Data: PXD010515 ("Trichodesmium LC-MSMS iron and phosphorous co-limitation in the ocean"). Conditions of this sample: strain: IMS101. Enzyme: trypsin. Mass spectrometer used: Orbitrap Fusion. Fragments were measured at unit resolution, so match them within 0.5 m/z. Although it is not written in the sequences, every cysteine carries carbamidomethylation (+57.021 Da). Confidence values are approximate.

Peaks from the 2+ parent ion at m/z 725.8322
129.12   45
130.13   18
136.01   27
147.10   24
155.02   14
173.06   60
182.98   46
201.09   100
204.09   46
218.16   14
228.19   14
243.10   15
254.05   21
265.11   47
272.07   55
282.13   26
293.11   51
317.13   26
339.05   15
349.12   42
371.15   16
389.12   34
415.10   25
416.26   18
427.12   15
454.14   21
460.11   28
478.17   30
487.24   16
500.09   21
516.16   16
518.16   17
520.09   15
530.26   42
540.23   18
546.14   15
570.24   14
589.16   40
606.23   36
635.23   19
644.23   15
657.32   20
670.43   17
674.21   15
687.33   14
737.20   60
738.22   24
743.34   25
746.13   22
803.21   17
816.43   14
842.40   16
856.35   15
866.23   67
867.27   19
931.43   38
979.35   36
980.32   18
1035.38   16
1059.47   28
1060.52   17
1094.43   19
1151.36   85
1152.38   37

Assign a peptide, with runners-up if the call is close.
EAVGDLEMQEMAK, 99%

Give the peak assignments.
- b2, 201.09
- y10, 1151.36
- y7, 866.23
- a2, 173.06
- y6, 737.20
- a3, 272.07
- b2-H2O, 182.98
- y1-H2O, 129.12
- y3, 349.12
- y5-NH3, 589.16
- y10 isotope, 1152.38
- y8, 979.35
- y5, 606.23
- y4, 478.17
- y4-H2O, 460.11
- b3-H2O, 282.13
- y1, 147.10
- y6 isotope, 738.22
- b5-H2O, 454.14
- y9, 1094.43
- y7 isotope, 867.27
- y8 isotope, 980.32
- b4-H2O, 339.05
- y2, 218.16

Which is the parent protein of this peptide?
Peptide chain release factor 1 (prfA, Q110D7), residues 72 to 84.